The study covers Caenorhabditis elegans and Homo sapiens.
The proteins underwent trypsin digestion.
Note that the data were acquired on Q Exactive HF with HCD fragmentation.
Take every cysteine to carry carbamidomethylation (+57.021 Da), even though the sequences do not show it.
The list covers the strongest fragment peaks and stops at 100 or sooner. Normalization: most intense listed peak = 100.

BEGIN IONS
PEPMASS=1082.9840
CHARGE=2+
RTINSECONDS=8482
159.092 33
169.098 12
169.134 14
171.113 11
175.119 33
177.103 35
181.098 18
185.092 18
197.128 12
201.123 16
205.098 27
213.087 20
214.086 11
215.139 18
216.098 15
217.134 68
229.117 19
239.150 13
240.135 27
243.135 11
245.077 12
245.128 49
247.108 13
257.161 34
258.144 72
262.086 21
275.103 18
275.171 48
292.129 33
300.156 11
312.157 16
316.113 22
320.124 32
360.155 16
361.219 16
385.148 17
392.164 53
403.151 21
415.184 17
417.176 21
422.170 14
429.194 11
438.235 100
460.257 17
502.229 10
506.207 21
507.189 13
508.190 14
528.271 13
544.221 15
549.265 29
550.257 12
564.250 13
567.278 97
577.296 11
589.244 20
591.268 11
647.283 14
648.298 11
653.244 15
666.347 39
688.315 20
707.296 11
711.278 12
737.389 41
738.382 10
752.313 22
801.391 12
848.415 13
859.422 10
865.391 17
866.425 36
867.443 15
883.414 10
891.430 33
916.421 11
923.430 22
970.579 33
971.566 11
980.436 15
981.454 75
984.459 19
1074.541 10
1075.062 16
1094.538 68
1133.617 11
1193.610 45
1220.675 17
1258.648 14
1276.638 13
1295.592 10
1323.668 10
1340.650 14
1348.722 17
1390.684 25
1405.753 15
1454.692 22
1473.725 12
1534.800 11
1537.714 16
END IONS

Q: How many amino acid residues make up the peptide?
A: Number of residues: 18.

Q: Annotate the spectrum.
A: 275.171 -> y2 +QK, 438.235 -> y3 +Y, 567.278 -> y4 +E, 666.347 -> y5 +V, 737.389 -> y6 +A, 866.425 -> y7 +E, 981.454 -> y8 +D, 1094.538 -> y9 +I, 1193.610 -> y10 +V, 1340.650 -> y11 +M[Oxidation], 1454.692 -> y12 +N, 923.430 -> y15^2 +PFM[Oxidation], 205.098 -> b2 +GF, 320.124 -> b3 +D, 417.176 -> b4 +P, 564.250 -> b5 +F, 711.278 -> b6 +M[Oxidation], 257.161 -> y2-H2O, 258.144 -> y2-NH3, 549.265 -> y4-H2O, 550.257 -> y4-NH3, 848.415 -> y7-H2O, 1276.638 -> y11-CH4SO, 1390.684 -> y12-CH4SO, 1537.714 -> y13-CH4SO, 891.430 -> y15-CH4SO^2, 647.283 -> b6-CH4SO, 177.103 -> a2, 292.129 -> a3, 300.156 -> internal EAV, 316.113 -> internal DEA, 360.155 -> internal FDP, 392.164 -> internal PFM[Oxidation], 415.184 -> internal DEAV, 506.207 -> internal PFM[Oxidation]N, 507.189 -> internal DPFM[Oxidation], 508.190 -> internal M[Oxidation]NM[Oxidation]V, 653.244 -> internal PFM[Oxidation]NM[Oxidation], 752.313 -> internal PFM[Oxidation]NM[Oxidation]V

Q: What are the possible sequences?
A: GFDPFM[Oxidation]NM[Oxidation]VIDEAVEYQK - high

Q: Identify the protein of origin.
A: Probable small nuclear ribonucleoprotein G (snr-7, Q9N4G9, Caenorhabditis elegans), residues 33 to 50.

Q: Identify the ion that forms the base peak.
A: m/z 438.235 is y3: the last 3 residues (YQK), charge 1+.